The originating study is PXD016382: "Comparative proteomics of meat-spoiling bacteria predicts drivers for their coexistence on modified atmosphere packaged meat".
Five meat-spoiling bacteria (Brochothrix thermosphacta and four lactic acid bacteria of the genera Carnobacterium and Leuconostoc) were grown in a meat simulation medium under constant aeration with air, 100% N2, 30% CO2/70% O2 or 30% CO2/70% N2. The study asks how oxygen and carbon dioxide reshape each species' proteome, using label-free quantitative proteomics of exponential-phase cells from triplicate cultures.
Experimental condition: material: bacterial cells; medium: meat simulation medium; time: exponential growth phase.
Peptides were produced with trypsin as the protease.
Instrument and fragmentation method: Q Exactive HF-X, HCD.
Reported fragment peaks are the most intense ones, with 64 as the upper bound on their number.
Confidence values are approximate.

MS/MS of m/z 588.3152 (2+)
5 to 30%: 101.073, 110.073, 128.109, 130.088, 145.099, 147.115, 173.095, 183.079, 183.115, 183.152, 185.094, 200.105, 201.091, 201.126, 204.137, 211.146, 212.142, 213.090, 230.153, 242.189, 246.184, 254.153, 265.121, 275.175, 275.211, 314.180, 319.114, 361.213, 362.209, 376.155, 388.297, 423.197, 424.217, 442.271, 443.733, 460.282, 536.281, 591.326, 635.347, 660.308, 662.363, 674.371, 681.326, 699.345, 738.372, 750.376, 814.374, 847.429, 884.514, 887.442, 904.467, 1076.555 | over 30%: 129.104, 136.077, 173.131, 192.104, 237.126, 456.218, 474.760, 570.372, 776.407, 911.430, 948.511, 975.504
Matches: {"VTAQNAMVDVK": "99%"}
Mods: none
Calculated mass: 1174.6016 Da
Precursor mass error: +12.1 ppm
Intensity explained: 39%
Bonds covered: 10 of 10
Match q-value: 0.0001
Organism: Leuconostoc gasicomitatum
Precursor neutral mass: 1174.616 Da
Order taken from the database: none
Assigned peaks: y1 +K = 147.115; y2 +V = 246.184; y3 +D = 361.213; y4 +V = 460.282; y5 +M = 591.326; y6 +A = 662.363; y7 +N = 776.407; y8 +Q = 904.467; y9 +A = 975.504; y10 +T = 1076.555; b2 +VT = 201.126; y1-H2O = 129.104; y1-NH3 = 130.088; y4-H2O = 442.271; y8-NH3 = 887.442; y8-H2O++ = 443.733; b2-H2O = 183.115; b3-H2O = 254.153; a2 = 173.131; immonium Q = 101.073
Probably co-isolated: YTPDYIM[Oxidation]EK, charge 2, m/z 588.28; its peaks: b2 = 265.121; y3 = 423.197; y4 = 536.281; y5 = 699.345; y6 = 814.374; y7 = 911.430